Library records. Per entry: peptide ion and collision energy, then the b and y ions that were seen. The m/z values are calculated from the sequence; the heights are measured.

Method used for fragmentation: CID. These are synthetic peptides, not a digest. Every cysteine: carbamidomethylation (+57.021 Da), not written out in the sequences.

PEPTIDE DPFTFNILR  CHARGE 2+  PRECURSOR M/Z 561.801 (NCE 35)
175.119(978) [y1],213.087(761) [b2]
288.203(1522) [y2],331.703(326) [y5^2]
360.155(4348) [b3],382.227(217) [y6^2]
401.287(1196) [y3],455.761(6410) [y7^2]
461.203(5976) [b4],504.287(2282) [y8^2]
515.330(4455) [y4],608.271(435) [b5]
662.398(9999) [y5],722.314(761) [b6]
763.446(9023) [y6],835.398(1739) [b7]
910.515(4890) [y7],948.483(1522) [b8]

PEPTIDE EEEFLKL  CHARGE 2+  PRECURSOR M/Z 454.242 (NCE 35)
132.102(400) [y1],260.197(9999) [y2]
260.678(1200) [y4^2],325.200(300) [y5^2]
373.281(3000) [y3],388.695(1200) [b6^2]
389.721(500) [y6^2],520.349(700) [y4]
648.288(800) [b5],649.392(600) [y5]
776.383(600) [b6]

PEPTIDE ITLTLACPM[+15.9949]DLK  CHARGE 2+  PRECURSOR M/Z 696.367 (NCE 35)
215.139(200) [b2],260.197(300) [y2]
328.223(100) [b3],375.224(300) [y3]
429.271(1000) [b4],482.236(1000) [y8^2]
532.759(300) [y9^2],542.355(1400) [b5]
589.301(2600) [y10^2],613.392(1600) [b6]
619.312(4199) [y5],639.825(800) [y11^2]
773.423(1100) [b7],779.343(7299) [y6]
850.380(9999) [y7],963.464(2600) [y8]
1017.511(300) [b9],1064.511(2300) [y9]
1132.538(500) [b10],1177.596(800) [y10]
1245.622(400) [b11]

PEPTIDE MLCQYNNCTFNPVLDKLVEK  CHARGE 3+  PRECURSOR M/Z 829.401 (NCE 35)
245.132(309) [b2],375.224(309) [y3]
405.162(1340) [b3],422.761(309) [y7^2]
472.295(206) [y8^2],520.821(1649) [y9^2]
533.221(618) [b4],577.843(618) [y10^2]
616.403(618) [y5],651.377(825) [y11^2]
696.284(1237) [b5],701.901(928) [y12^2]
731.430(515) [y6],781.916(1134) [y13^2]
810.327(206) [b6],838.937(1030) [y14^2]
844.514(928) [y7],895.959(5566) [y15^2]
924.370(206) [b7],943.582(206) [y8]
977.491(6804) [y16^2],1040.635(825) [y9]
1041.520(7216) [y17^2],1056.489(206) [b17^2]
1084.401(103) [b8],1106.023(309) [b18^2]
1121.535(9999) [y18^2],1154.678(412) [y10]
1170.545(206) [b19^2],1178.077(928) [y19^2]
1185.449(309) [b9],1332.517(206) [b10]
1446.560(309) [b11]

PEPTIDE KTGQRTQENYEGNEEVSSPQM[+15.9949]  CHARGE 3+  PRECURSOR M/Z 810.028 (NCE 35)
391.165(2900) [y3],478.197(800) [y4]
522.265(100) [b9^2],565.229(700) [y5]
603.797(500) [b10^2],664.297(300) [y6]
668.318(800) [b11^2],696.829(200) [b12^2]
753.850(300) [b13^2],793.340(400) [y7]
882.893(1000) [b15^2],932.427(4799) [b16^2]
975.943(2700) [b17^2],1019.459(9999) [b18^2]
1067.985(400) [b19^2],1093.447(300) [y10]
1132.015(6298) [b20^2],1222.489(200) [y11]

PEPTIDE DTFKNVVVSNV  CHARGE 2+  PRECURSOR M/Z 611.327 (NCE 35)
232.129(500) [y2],319.161(3601) [y3]
364.150(100) [b3],402.716(100) [b7^2]
418.230(2500) [y4],452.250(1600) [b8^2]
492.245(200) [b4],495.766(500) [b9^2]
503.290(1000) [y9^2],517.298(1999) [y5]
552.788(3300) [b10^2],553.814(4499) [y10^2]
705.357(1600) [b6],730.409(300) [y7]
804.425(4699) [b7],858.504(300) [y8]
903.493(9999) [b8],990.525(1300) [b9]
1005.573(200) [y9],1104.568(200) [b10]
1106.620(500) [y10]

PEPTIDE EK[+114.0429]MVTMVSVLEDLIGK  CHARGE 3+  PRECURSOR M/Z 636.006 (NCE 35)
186.598(200) [b2^2],204.134(1999) [y2]
317.218(1400) [y3],372.188(200) [b2]
394.232(700) [y7^2],417.696(200) [b6^2]
430.302(700) [y4],443.766(500) [y8^2]
467.230(1500) [b7^2],487.282(1100) [y9^2]
503.228(300) [b3],510.746(1400) [b8^2]
536.816(900) [y10^2],545.329(2199) [y5]
560.280(2300) [b9^2],602.297(1000) [b4]
616.823(4199) [b10^2],652.860(100) [y12^2]
674.372(6601) [y6],681.344(700) [b11^2]
703.344(400) [b5],738.857(1200) [b12^2]
767.915(300) [y14^2],787.456(9999) [y7]
795.399(1700) [b13^2],834.385(1800) [b6]
851.941(9701) [b14^2],880.452(1100) [b15^2]
886.524(1200) [y8],888.984(300) [y15^2]
933.453(1100) [b7],973.556(1700) [y9]
1020.485(400) [b8],1072.625(100) [y10]
1119.554(500) [b9]

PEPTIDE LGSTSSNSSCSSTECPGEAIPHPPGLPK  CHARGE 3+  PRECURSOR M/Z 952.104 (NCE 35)
421.748(1363) [y8^2],511.324(454) [y5]
513.808(1817) [y10^2],608.377(4545) [y6]
655.367(4545) [y13^2],735.382(3181) [y14^2]
799.903(1363) [y15^2],821.364(1363) [b9]
842.488(9999) [y8],850.427(1817) [y16^2]
893.943(2273) [y17^2],937.459(1817) [y18^2]
981.394(909) [b10],1017.475(3635) [y19^2]
1026.609(1363) [y10],1060.991(3181) [y20^2]
1104.507(2727) [y21^2],1123.968(2273) [b22^2]
1161.528(2273) [y22^2],1205.044(3635) [y23^2]
1248.560(5000) [y24^2],1249.532(454) [b25^2]
1309.726(2727) [y13],1385.549(454) [b14]
1545.579(909) [b15]

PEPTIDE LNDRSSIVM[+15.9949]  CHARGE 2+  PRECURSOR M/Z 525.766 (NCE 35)
166.053(3100) [y1],228.134(300) [b2]
265.122(5297) [y2],343.161(200) [b3]
378.206(400) [y3],393.709(300) [b7^2]
443.243(600) [b8^2],465.238(400) [y4]
469.224(100) [y8^2],499.262(900) [b4]
552.270(300) [y5],586.294(300) [b5]
673.326(500) [b6],708.371(200) [y6]
786.410(7499) [b7],823.398(700) [y7]
885.479(9999) [b8],937.441(200) [y8]

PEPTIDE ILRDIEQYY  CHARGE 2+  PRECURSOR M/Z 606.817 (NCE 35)
182.081(800) [y1],345.145(3501) [y2]
370.719(300) [b6^2],383.277(700) [b3]
434.748(900) [b7^2],473.203(800) [y3]
493.733(800) [y7^2],498.303(2400) [b4]
516.280(9999) [b8^2],550.275(200) [y8^2]
611.388(600) [b5],715.330(300) [y5]
740.430(1600) [b6],830.357(400) [y6]
868.489(6201) [b7],1031.552(3300) [b8]